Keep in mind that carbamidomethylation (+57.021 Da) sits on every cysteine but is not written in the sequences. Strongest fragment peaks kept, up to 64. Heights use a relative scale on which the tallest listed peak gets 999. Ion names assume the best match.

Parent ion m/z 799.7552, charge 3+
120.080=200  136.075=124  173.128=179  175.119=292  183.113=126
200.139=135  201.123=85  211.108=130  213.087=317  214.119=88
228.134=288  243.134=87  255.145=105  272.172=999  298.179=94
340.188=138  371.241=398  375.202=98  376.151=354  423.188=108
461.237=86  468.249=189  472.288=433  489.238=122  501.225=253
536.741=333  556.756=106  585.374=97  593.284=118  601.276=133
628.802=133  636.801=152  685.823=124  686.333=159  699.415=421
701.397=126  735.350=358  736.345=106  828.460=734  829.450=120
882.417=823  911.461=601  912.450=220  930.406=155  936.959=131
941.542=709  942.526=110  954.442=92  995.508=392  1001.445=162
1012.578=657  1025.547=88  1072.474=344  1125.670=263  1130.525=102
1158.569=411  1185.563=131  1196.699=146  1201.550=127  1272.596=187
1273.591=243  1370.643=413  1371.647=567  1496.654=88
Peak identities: y1 (175.12); y2 (272.17); y3 (371.24); y4 (472.29); y5 (585.37); y6 (699.42); y7 (828.46); y8 (941.54); y9 (1012.58); y10 (1125.67); y11 (1196.70); b2 (201.12); b3 (298.18); b11 (1130.53); b12 (1201.55); b13 (1272.60); y2-NH3 (255.15); y4-NH3(2+) (228.13); b2-H2O (183.11); b9-H2O (954.44); a2 (173.13); internal AAA (214.12); internal LE (243.13); internal PLE (340.19); internal PLEQ (468.25); b13 iso1 (1273.59)
Interpretation: SLPLEQSCGSAAALALENLTVPR
Est. probability: 0.99
Not ruled out: n/a
Modifications: only the fixed ones
Monoisotopic mass: 2396.2370 Da
Precursor error: +2.8 ppm
Bond coverage: 14 of 22
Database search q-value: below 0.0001
From protein: Zinc finger (CCCH type) motif-containing protein (TGME49_219120, S8EN13)
Location: 380-402
Organism: Toxoplasma gondii
Neutral mass: 2396.244 Da
Residues the ladder does not order: S1-L2, L4-A11

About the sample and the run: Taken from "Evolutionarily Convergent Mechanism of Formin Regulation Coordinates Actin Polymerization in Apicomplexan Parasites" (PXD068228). Source species: Toxoplasma gondii ME49. Experimental condition: strain: ME49; extract: in-gel tryptic digest. The digest was prepared with trypsin. Instrument of acquisition: Orbitrap Eclipse.